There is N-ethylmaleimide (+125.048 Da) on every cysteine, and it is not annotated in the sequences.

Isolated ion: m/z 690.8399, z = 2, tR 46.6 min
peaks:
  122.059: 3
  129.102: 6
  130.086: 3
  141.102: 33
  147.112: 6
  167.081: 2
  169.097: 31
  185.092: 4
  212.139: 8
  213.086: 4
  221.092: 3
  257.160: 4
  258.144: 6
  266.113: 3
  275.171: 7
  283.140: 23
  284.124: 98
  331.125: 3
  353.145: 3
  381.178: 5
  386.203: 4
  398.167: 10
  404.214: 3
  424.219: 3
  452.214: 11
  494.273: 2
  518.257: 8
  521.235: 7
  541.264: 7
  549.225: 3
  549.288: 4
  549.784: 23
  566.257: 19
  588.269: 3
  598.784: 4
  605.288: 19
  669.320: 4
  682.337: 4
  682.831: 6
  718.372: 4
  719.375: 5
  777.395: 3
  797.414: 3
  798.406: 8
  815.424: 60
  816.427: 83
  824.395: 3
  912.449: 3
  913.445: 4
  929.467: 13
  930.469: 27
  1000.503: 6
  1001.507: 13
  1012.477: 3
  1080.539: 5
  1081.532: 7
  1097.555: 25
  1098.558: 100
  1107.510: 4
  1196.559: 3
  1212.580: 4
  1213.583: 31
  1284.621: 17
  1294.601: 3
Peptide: PADPANPLSNEQK
Confidence: near certain
Competing matches: n/a
Mods: none
Calculated monoisotopic mass: 1379.6681 Da
Precursor error: -2.1 ppm
Explained intensity: 56%
Specificity: one end was not made by the enzyme
Order taken from the database: P1-A2
Labelled peaks:
- b3, 284.124
- y7, 815.424
- a2, 141.102
- b2, 169.097
- y10, 1097.555
- internal PAN, 283.140
- y5, 605.288
- b6, 566.257
- y8, 929.467
- b5, 452.214
- internal DPAN, 398.167
- y7-17, 798.406
- y4, 518.257
- internal PLSNE, 541.264
- y2, 275.171
- y2-17, 258.144
- y1, 147.112
- y9, 1000.503
- y1-18, 129.102
- y10-17, 1080.539
- b4, 381.178
- y2-18, 257.160
- y11, 1212.580
- y6, 718.372
- internal DP, 213.086
- y3-18, 386.203
- internal PLSNEQ, 669.320
- y10^2, 549.288
- internal DP-28, 185.092
- y8-17+i, 913.445
- b6-17, 549.225
- b3-18, 266.113
- y8-17, 912.449
- a5, 424.219
- y7-18, 797.414
- y1-17, 130.086
- y3, 404.214
- internal SNE, 331.125

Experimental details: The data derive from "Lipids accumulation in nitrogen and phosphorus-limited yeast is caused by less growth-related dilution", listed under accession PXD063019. Species listed for the study: Yarrowia lipolytica and Rhodotorula toruloides. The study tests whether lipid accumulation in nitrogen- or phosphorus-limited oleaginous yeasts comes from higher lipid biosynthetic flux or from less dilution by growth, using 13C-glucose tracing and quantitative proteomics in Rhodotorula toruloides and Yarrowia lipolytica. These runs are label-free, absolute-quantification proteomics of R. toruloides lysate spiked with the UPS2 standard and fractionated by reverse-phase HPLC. Conditions of this sample: strain: IFO0880; material: cells; method: label-free data-dependent acquisition, Orbitrap Fusion Lumos. The proteins underwent trypsin digestion. Method used for fragmentation: HCD.